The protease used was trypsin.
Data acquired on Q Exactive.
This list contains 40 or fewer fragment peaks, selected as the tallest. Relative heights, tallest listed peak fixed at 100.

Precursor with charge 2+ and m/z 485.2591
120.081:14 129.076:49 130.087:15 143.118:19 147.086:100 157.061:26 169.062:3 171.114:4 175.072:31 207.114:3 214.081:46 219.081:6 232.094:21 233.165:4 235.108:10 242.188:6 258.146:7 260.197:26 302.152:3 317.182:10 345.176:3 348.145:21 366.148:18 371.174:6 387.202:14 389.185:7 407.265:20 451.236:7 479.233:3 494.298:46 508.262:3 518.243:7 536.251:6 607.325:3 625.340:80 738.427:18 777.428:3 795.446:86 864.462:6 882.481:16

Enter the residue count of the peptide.
9 amino acid residues.

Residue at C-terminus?
Lysine, i.e. K.

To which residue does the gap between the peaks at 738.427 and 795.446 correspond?
Delta = 57.019; match: glycine (G) (residue mass 57.021).

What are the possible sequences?
SSGLMSFLK (0.99)

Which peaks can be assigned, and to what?
120.081 = imm(F), 130.087 = y1-NH3, 143.118 = int. GL-CO, 157.061 = b2-H2O, 171.114 = int. GL, 175.072 = b2, 207.114 = int. SF-CO, 214.081 = b3-H2O, 219.081 = int. MS, 232.094 = b3, 235.108 = int. SF, 242.188 = y2-H2O, 258.146 = int. SGL, 260.197 = y2, 302.152 = int. GLM, 317.182 = a4, 345.176 = b4, 366.148 = int. MSF, 389.185 = int. SGLM, 407.265 = y3, 479.233 = int. LMSF, 494.298 = y4, 607.325 = y5-H2O, 625.340 = y5, 738.427 = y6, 777.428 = y7-H2O, 795.446 = y7, 864.462 = y8-H2O, 882.481 = y8

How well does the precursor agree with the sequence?
m/z (calc) = 485.2573; error = +3.7 ppm.